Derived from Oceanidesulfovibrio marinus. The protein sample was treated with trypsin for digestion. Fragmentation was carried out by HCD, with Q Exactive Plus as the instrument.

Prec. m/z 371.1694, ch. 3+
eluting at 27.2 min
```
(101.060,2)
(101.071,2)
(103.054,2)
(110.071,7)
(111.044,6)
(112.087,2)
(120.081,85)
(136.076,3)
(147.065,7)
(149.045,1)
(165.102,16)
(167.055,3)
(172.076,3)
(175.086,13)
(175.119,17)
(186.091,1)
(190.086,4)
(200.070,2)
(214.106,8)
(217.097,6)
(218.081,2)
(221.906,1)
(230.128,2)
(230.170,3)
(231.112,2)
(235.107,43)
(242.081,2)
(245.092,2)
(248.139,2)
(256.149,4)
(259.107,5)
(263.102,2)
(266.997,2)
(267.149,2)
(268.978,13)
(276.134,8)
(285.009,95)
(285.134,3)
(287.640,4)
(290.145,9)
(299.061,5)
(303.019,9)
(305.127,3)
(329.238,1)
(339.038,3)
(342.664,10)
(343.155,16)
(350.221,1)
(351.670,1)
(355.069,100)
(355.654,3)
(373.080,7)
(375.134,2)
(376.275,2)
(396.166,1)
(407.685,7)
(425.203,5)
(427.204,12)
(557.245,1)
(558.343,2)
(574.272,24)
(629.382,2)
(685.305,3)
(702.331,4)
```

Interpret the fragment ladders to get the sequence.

The precursor ion (m/z 371.1694, charge 3+) has a neutral mass of 1110.486 Da.

y ions: C-terminus first, starting mass water plus a proton (19.018):
y1 175.119: +156.101 = R
y2 290.145: +115.026 = D
y3 427.204: +137.059 = H
y4 574.272: +147.068 = F
y5 702.331: +128.059 = Q
From the final y ion to the full peptide (MH+): 409.16 = residues not identified by this step

The steps fix (409.16 Da)QFHDR, where a mass stands for residues that they leave open.

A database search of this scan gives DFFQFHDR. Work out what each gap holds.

409.16 = DFF (calculated 409.164)
Whole peptide: calculated 1110.488 Da, measured 1110.486.

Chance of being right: 99%
Peak annotations:
175.119,y1
290.145,y2
427.204,y3
214.106,y3^2+
574.272,y4
287.640,y4^2+
702.331,y5
351.670,y5^2+
425.203,y6^2+
263.102,b2
557.245,y4-NH3
342.664,y5-H2O^2+
343.155,y5-NH3^2+
245.092,b2-H2O
235.107,a2
248.139,int. FQ-CO
276.134,int. FQ
285.134,int. FH
101.071,immonium Q
110.071,immonium H
112.087,immonium R-NH3
120.081,immonium F